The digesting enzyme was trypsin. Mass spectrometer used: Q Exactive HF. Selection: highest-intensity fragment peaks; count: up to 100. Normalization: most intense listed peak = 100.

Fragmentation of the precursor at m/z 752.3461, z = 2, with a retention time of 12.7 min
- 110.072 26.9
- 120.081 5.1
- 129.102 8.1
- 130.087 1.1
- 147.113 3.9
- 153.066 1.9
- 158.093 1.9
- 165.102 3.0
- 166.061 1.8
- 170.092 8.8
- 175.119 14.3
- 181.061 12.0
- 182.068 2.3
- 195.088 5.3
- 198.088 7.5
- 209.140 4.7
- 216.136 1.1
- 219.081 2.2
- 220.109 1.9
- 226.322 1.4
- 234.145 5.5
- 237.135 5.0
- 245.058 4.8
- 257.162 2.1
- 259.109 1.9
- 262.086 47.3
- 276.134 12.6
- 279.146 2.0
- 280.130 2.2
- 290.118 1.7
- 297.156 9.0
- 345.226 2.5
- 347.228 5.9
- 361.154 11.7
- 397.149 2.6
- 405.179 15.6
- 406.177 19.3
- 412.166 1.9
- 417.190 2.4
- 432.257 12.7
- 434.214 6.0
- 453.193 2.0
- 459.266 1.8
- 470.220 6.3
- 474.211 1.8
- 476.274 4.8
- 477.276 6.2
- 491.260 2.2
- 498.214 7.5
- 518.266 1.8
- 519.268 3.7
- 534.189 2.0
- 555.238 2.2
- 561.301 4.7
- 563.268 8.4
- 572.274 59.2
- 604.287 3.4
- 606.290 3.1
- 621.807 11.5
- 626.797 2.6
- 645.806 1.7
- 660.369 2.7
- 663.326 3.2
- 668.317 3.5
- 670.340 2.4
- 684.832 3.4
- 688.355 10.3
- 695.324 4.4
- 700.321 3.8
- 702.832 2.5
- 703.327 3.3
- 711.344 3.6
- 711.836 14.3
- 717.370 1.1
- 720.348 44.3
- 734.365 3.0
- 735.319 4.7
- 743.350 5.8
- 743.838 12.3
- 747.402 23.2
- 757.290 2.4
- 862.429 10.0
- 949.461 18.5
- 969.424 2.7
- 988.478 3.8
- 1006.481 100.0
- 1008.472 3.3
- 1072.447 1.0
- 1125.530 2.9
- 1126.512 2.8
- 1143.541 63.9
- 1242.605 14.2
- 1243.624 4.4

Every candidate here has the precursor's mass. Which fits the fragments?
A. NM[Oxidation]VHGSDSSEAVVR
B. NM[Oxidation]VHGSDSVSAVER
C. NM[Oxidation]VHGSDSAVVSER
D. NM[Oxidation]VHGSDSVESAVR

The answer is NM[Oxidation]VHGSDSVESAVR, option D. Matching the b and y ions to the spectrum gives 16 for A, 17 for B, 16 for C and 20 for D.

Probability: 0.99
Identified fragments: {"imm(H)": 110.072, "y(1)-17": 158.093, "y(1)": 175.119, "HG internal": 195.088, "b(2)-64": 198.088, "VH-28 internal": 209.140, "VH internal": 237.135, "b(2)-17": 245.058, "y(2)-17": 257.162, "b(2)": 262.086, "b(3)-64": 297.156, "y(3)": 345.226, "b(3)": 361.154, "HGSD internal": 397.149, "y(4)": 432.257, "b(4)-64": 434.214, "a(4)": 470.220, "b(4)": 498.214, "b(5)": 555.238, "y(5)": 561.301, "y(11)-18^2": 563.268, "y(11)^2": 572.274, "y(12)^2": 621.807, "y(6)": 660.369, "y(13)-64^2": 663.326, "y(13)^2": 695.324, "prec-64^2": 720.348, "prec-18^2": 743.350, "prec-17^2": 743.838, "y(7)": 747.402, "b(7)": 757.290, "y(8)": 862.429, "y(9)": 949.461, "y(10)-18": 988.478, "y(10)": 1006.481, "b(10)": 1072.447, "y(11)-18": 1125.530, "y(11)-17": 1126.512, "y(11)": 1143.541, "y(12)": 1242.605}